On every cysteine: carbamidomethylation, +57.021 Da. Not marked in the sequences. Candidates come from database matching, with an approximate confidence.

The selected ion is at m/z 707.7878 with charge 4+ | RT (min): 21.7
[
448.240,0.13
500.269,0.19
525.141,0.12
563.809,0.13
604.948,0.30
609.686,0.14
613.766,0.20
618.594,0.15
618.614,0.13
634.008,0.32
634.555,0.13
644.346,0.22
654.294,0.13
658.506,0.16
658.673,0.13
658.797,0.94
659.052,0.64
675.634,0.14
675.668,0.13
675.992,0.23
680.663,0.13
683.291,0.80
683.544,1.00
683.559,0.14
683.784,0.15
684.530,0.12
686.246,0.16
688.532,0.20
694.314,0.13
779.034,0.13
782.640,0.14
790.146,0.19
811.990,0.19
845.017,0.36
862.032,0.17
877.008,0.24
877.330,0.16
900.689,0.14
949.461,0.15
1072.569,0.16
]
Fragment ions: nothing assigned
Proposed sequence: no peptide assigned
Measured neutral mass: 2827.122 Da

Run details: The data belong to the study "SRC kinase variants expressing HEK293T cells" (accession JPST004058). Sample: Homo sapiens. Experimental condition: strain: HEK293T; material: cell lysate; extract: TiO2 phosphopeptide enrichment; genotype: GFP only (control). Proteins were digested with trypsin.